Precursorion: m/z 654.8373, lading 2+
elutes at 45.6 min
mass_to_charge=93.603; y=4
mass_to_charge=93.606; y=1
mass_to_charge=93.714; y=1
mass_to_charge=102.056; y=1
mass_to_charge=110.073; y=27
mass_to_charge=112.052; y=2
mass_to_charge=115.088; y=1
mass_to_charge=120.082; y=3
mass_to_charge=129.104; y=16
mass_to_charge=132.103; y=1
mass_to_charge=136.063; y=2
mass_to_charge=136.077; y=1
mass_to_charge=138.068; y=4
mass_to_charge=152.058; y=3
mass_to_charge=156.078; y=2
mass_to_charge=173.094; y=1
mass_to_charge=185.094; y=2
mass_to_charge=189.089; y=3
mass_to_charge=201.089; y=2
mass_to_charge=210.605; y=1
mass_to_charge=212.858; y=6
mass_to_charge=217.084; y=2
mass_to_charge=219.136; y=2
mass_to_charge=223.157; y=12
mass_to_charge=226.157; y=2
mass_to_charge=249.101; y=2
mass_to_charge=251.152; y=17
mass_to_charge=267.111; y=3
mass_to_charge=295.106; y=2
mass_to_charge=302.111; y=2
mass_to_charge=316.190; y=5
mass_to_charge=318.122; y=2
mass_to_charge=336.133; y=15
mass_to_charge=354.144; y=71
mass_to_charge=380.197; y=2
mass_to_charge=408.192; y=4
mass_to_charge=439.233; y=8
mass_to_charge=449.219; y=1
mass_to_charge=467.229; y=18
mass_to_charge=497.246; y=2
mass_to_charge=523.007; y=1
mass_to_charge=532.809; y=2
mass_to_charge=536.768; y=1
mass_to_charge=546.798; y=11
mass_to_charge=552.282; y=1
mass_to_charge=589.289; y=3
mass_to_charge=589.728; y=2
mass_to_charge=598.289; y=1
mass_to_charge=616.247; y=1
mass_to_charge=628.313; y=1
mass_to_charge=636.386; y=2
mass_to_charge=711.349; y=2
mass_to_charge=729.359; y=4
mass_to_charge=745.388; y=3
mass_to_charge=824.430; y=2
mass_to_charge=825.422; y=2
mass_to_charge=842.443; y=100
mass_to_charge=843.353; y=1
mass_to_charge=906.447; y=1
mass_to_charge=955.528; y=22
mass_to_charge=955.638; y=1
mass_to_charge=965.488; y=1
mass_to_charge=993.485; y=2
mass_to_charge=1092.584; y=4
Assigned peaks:
102.056 immonium E
110.073 immonium H
132.103 y1
185.094 int(SP)
189.089 a2
217.084 b2
219.136 y2
223.157 int(HL-CO)
249.101 int(EH-H2O)
251.152 int(HL)
267.111 int(EH)
316.190 y3
336.133 b3-H2O
354.144 b3
380.197 int(EHL)
439.233 a4
449.219 b4-H2O
467.229 b4
497.246 b9²⁺
536.768 b10-H2O²⁺
546.798 y10²⁺
589.289 b11²⁺
745.388 y7
824.430 y8-H2O
825.422 y8-NH3
842.443 y8
906.447 b8
955.528 y9
965.488 a9
993.485 b9
1092.584 y10
Possible identities: {"SEHLPARDSPSL": "99%"}
Calculated mass: 1307.6470 Da
Mass error: +10.0 ppm
Backbone bonds with an ion: 8 of 11
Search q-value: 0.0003
Measured neutral mass: 1307.660 Da
Order not fixed by the main ion series: S1-E2, A6-D8

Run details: This one is from Homo sapiens. Recorded for this sample: strain: HAP1; material: cultured cells; extract: HLA class I immunopeptides (W6/32 immunoprecipitation). No enzymatic digestion preceded the measurement of these peptides. Setup: Q Exactive HF, HCD.